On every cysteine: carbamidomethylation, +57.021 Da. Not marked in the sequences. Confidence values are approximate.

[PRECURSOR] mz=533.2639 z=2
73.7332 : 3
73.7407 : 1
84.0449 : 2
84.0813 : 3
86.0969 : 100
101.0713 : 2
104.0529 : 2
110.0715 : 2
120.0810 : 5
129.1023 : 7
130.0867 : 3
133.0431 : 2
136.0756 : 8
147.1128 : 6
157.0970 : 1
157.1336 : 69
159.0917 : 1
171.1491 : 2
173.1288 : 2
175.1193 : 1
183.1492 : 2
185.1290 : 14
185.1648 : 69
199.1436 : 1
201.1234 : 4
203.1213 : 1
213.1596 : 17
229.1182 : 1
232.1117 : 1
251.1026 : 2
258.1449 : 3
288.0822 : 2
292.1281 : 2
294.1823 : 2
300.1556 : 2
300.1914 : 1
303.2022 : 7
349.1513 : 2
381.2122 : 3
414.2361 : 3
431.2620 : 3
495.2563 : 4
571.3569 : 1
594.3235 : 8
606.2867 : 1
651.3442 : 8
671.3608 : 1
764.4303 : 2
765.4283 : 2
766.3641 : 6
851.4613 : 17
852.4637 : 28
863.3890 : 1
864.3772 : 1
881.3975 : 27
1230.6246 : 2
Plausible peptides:
  AIDDGVNSFK (prob. 0.99)
Calculated mass: 1064.5138 Da; Matched intensity: 59%; Bonds covered: 8 of 9; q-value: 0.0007; Organism: Nematostella vectensis; Precursor neutral mass: 1064.513 Da; Order not shown by the fragments: A1-I2
Annotated peaks: y1 at 147.11, y2 at 294.18, y3 at 381.21, y4 at 495.26, y5 at 594.32, y6 at 651.34, y7 at 766.36, y8 at 881.40, b2 at 185.13, b3 at 300.16, y1-H2O at 129.10, y1-NH3 at 130.09, y8-H2O at 863.39, y8-NH3 at 864.38, a2 at 157.13, internal-GV at 157.10, internal-ID-CO at 201.12, internal-ID at 229.12, internal-DDG at 288.08, internal-NSF at 349.15, imm. K-NH3 at 84.08, imm. L/I at 86.10, imm. F at 120.08

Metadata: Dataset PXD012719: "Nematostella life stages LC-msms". Sample from Nematostella vectensis. The sample was digested using trypsin. Instrument | Q Exactive. Peaks come from MaxQuant's processed lists, in which most multiply charged fragments are given as 1+.